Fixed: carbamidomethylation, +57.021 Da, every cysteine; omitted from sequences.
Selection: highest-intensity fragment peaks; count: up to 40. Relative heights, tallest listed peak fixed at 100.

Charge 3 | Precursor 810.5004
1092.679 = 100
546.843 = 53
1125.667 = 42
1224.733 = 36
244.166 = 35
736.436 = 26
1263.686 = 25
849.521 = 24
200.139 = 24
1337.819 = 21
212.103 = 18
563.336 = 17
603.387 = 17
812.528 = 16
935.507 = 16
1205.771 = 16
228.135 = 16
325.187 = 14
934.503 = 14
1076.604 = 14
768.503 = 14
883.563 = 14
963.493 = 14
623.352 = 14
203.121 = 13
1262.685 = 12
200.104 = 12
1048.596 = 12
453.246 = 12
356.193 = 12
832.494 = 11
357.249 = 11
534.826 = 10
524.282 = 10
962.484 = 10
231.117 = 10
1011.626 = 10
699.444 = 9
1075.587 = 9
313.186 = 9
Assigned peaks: 200.104 internal-AQ | 200.139 internal-NI-CO | 212.103 internal-PN | 228.135 internal-NI | 244.166 y(2) | 313.186 internal-IAQ | 325.187 internal-LPN | 356.193 internal-NIQ | 357.249 y(3) | 453.246 internal-PNIQ | 524.282 internal-PNIQA | 534.826 b(11) 2+ | 546.843 y(10) 2+ | 563.336 b(12) 2+ | 603.387 y(11) 2+ | 623.352 internal-PNIQAV | 699.444 b(7) | 768.503 y(7) | 812.528 b(8) | 883.563 b(9) | 1011.626 b(10) | 1092.679 y(10) | 1125.667 b(12) | 1205.771 y(11) | 1224.733 b(13) | 1337.819 b(14)
Peptide call: KLLSGVTIAQGGVLPNIQAVLLPK (0.90)
Mass error: +0.5 ppm
Bond coverage: 11 of 23
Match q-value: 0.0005
Precursor neutral mass: 2428.479 Da
Specificity: one end was not made by the enzyme
Residues the ladder does not order: K1-T7, P15-I17, Q18-L21, P23-K24

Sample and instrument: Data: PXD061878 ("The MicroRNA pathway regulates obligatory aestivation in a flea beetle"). organism=Psylliodes chrysocephalus. Experimental condition: material: whole body, adult females (pool of 4). The digestion used trypsin. How were the spectra acquired? On Q Exactive, using HCD.